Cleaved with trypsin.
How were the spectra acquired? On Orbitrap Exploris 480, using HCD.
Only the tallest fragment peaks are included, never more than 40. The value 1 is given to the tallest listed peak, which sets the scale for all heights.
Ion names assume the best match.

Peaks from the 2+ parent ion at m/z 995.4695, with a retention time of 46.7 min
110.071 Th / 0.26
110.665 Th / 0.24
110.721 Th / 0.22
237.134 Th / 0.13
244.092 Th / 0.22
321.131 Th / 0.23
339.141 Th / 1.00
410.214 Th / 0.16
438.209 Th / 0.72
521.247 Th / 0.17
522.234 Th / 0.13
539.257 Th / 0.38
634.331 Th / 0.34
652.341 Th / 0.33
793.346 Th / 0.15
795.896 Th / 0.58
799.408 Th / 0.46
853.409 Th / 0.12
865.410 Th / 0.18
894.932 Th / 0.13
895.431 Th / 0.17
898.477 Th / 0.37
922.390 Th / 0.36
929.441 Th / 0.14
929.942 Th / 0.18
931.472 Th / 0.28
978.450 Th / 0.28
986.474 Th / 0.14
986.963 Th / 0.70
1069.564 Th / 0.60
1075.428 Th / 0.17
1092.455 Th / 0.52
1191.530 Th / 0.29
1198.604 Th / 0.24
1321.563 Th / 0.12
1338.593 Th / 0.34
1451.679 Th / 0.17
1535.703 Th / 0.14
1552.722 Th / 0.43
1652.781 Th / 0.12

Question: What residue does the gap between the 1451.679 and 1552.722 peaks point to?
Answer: gap=101.043; residue=threonine (T); residue mass=101.048

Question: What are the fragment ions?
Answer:
mz,ion
110.071,imm. H
237.134,internal-HV
244.092,y2-NH3
321.131,b3-H2O
339.141,b3
410.214,a4
438.209,b4
521.247,b5-H2O
522.234,b5-NH3
539.257,b5
634.331,b6-H2O
652.341,b6
799.408,b7
865.410,b16²⁺
894.932,y16²⁺
895.431,y16²⁺ M+1
898.477,b8
929.441,b17²⁺
929.942,b17²⁺ M+1
1075.428,y10-NH3
1092.455,y10
1191.530,y11
1321.563,y12-NH3
1338.593,y12
1451.679,y13
1535.703,y14-NH3
1552.722,y14

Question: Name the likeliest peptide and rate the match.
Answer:
1. SNHVTLFVGSKSNNEDQN (99%)
Probably mixed in: VGEDGPTHEPVEQEAQIR (2+, m/z 995.98): b8 793.346, b9 922.390, y9 1069.564, y10 1198.604